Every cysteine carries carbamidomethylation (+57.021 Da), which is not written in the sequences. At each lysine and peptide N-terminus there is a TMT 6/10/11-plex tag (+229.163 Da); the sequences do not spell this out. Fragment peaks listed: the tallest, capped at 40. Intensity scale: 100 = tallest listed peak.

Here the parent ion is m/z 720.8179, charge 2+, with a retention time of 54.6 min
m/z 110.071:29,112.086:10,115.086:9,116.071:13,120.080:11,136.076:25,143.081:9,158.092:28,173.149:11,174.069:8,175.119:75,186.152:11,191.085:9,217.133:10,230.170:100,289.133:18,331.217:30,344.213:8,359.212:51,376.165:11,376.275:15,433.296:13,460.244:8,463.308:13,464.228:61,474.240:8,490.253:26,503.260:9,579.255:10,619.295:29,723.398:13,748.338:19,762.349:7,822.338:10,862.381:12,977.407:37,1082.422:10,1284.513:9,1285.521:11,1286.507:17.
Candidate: EMQ(deam)ENDASMR (almost certain, 99%)
Theoretical neutral mass: 1439.6224 Da | Error: -0.8 ppm | Intensity explained: 66% | Bond coverage: 7 of 9 | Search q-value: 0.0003 | Protein's organism: Homo sapiens | Order taken from the database: A7-M9
Fragment matches:
112.09,immonium R-NH3
158.09,y1-NH3+
175.12,y1+
230.17,cleaved tag
289.13,y2-NH3+
331.22,a1+
359.21,b1+
376.17,y3-NH3+
464.23,y4+
490.25,b2+
579.26,y5+
619.30,b3+
748.34,b4+
822.34,y7+
862.38,b5+
977.41,b6+
1082.42,y9+

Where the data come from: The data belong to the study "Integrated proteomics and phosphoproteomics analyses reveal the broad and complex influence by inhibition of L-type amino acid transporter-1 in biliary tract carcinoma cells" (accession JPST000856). Sample origin: Homo sapiens. Proteins were digested with trypsin. Data acquired on Q Exactive.